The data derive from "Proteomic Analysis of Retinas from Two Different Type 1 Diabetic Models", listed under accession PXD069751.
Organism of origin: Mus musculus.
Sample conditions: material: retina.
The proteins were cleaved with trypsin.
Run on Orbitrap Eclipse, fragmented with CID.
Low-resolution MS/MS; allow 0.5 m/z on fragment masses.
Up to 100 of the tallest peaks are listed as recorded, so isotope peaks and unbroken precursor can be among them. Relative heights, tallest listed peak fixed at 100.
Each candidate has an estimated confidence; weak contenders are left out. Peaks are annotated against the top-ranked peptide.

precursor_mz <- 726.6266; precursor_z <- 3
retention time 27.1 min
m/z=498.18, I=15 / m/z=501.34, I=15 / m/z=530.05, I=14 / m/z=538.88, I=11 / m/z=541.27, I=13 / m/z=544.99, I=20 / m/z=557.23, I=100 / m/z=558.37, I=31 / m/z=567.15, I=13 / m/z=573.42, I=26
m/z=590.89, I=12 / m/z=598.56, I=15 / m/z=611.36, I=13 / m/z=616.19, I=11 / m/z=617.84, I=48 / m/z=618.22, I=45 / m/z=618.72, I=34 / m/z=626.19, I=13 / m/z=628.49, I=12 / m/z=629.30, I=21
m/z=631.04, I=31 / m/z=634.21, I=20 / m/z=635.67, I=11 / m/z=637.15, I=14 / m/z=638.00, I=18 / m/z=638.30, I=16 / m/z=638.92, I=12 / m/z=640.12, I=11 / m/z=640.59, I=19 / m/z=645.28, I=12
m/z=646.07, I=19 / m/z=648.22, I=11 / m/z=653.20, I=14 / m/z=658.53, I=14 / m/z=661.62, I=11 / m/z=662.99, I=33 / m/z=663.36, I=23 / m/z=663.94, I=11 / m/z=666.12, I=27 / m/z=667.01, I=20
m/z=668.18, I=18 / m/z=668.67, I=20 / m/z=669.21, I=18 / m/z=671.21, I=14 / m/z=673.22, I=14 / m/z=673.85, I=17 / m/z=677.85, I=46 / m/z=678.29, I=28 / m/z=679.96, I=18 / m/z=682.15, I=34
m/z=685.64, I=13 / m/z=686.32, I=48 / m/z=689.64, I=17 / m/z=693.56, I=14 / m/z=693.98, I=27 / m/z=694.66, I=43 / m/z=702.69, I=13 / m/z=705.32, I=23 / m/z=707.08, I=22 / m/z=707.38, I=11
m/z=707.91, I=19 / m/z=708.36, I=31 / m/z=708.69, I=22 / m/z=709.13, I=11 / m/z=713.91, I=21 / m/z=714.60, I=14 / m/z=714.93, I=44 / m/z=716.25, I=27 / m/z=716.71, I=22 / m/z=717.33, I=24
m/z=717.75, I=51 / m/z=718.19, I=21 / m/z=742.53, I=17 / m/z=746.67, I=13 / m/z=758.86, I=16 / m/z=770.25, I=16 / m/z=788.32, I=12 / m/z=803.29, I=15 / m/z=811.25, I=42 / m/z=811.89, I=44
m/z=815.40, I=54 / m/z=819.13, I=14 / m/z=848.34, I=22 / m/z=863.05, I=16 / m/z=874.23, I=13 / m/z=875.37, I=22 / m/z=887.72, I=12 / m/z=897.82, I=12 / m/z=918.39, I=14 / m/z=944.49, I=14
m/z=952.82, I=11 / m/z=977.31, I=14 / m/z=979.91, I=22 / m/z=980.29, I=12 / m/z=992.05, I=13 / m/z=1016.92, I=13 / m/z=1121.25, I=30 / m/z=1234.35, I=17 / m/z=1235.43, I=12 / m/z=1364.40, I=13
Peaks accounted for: 557.23 = y6+, 686.32 = y7+, 815.40 = y8+, 944.49 = y9+, 658.53 = y12++, 645.28 = b5+, 1121.25 = b9+, 1234.35 = b10+, 617.84 = b10++, 682.15 = b11++, 811.25 = b13++, 498.18 = b4-H2O+, 558.37 = y6+ isotope, 1235.43 = b10+ isotope
Likeliest peptide: EEQEECDEELEEEPGQGAK
Chance of being right: 0.99
Error: -0.5 ppm
Intensity explained: 22%
Bonds covered: 7 of 18
Protein: Band 4.1-like protein 2 (Epb41l2, O70318)
Protein's organism: Mus musculus
Measured neutral mass: 2176.858 Da